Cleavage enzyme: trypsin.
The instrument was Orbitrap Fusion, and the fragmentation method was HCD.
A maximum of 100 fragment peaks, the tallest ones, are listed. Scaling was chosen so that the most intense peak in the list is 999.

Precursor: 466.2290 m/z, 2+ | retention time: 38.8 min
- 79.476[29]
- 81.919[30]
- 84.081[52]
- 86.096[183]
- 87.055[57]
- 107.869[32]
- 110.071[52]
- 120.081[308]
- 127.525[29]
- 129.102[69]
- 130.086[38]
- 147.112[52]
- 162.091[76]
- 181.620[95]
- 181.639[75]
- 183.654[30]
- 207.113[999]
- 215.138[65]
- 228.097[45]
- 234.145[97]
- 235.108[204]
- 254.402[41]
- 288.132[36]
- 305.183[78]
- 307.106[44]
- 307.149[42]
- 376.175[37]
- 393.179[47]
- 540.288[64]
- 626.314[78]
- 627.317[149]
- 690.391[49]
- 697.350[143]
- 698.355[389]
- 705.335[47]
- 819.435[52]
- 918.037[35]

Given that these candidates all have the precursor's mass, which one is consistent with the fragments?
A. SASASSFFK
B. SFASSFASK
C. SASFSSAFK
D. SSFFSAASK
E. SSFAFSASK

Choose B, SFASSFASK. Matches (b and y ions) = 1 for A, 7 for B, 2 for C, 3 for D and 4 for E.

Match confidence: confident
Peak annotations:
K-NH3 immonium	84.081
F immonium	120.081
y1-H2O	129.102
y1-NH3	130.086
y1	147.112
a2	207.113
y2	234.145
b2	235.108
b3-H2O	288.132
y3	305.183
b4	393.179
y6	626.314
y7	697.350